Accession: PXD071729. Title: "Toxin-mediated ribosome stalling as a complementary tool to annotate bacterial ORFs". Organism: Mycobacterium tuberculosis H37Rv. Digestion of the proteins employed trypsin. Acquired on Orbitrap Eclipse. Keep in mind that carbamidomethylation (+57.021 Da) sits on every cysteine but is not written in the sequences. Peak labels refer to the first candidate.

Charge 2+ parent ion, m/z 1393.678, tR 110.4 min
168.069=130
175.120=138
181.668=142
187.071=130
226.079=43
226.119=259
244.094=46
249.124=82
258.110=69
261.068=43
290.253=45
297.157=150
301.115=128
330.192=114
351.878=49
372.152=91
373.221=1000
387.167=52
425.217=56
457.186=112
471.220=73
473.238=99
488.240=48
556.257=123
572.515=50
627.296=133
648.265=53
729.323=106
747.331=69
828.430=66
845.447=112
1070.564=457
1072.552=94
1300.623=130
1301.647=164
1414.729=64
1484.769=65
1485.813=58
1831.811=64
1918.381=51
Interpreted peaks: y1 +R 175.12, y3 +PT 373.22, y4 +D 488.24, y7 +PLF 845.45, y9 +PQ 1070.56, y13 1484.77, b6 648.27, b7 +V 747.33, y4-NH3 471.22, y7-NH3 828.43, b4-H2O 387.17, b7-H2O 729.32, a2 249.12, int GE 187.07, int PQ 226.12, int EN 244.09, int AGE 258.11, int PQA 297.16, int GEN 301.12, int AGEN 372.15, int PQAC 457.19, int PLFD 473.24, int PQACV 556.26, int PQACVA 627.30
Ranking:
1) EFAGENVPQACVAITEPQPLFDPTR: 0.90
Modifications: only the fixed ones; Calculated monoisotopic mass: 2785.3381 Da; Intensity explained: 74%; Cleavages seen: 8 of 24; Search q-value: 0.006; Protein's organism: Mycobacterium tuberculosis